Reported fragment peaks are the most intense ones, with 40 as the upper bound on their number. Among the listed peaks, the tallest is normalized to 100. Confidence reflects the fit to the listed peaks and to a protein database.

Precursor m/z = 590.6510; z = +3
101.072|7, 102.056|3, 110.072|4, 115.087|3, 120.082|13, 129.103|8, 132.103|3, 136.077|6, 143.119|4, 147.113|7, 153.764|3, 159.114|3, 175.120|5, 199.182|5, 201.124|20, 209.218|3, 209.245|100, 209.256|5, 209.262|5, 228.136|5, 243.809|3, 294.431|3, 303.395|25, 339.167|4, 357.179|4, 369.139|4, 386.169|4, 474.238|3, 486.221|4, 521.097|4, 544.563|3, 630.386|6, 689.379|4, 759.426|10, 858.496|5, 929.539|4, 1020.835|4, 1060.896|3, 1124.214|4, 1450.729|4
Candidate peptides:
* DIQEQVQAVEDVVAVK, probability 99%
PTMs: none
Chemical formula: C76H128N20O28
Neutral mass: 1768.931 Da
Peak assignments:
mz,ion
101.07,imm(Q)
102.06,imm(E)
129.10,y1-H2O
147.11,y1
159.11,y3 2+
201.12,a2
339.17,b3-H2O
357.18,b3
386.17,int(QEQ)
486.22,b4
630.39,y6
759.43,y7
858.50,y8
929.54,y9

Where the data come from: Sample organism: Drosophila melanogaster. Peptides were generated by digestion with trypsin. Which fragmentation method? HCD.